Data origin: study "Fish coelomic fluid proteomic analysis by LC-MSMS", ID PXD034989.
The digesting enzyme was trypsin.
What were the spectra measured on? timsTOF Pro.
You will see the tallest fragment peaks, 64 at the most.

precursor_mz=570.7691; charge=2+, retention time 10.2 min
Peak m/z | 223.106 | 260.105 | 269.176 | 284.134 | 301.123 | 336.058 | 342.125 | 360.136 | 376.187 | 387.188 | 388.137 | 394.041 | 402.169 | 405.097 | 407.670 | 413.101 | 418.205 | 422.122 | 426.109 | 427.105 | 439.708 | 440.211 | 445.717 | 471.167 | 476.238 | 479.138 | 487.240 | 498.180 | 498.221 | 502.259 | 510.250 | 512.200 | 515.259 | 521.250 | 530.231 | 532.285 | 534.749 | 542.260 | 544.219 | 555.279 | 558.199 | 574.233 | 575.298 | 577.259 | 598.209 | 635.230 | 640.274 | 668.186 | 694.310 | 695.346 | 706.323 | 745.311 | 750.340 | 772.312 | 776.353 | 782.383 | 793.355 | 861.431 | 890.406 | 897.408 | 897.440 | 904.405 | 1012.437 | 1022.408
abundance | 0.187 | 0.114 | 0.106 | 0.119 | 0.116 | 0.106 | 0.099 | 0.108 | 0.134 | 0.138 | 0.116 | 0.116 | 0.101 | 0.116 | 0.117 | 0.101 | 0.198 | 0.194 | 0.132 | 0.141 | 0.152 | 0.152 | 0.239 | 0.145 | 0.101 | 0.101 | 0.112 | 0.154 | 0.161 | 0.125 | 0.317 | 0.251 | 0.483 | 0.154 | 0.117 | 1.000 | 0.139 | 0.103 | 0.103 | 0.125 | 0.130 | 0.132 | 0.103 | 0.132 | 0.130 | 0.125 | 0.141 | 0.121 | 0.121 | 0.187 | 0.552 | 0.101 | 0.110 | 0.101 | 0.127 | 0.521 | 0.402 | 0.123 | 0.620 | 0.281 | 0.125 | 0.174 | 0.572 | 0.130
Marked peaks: y4 532.29, y5 695.35, y6 782.38, y7 897.41, y8 1012.44, y3-NH3 418.21, y4-NH3 515.26, b3-NH3 342.13
Proposed sequence: KDDSYPPYR (prob. 0.99)
Modified residues: none; Molecular formula: C51H73N13O17; Monoisotopic mass: 1139.5247 Da; Bond coverage: 5 of 8; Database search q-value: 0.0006; Observed mass: 1139.524 Da; Residues the ladder does not order: P6-R9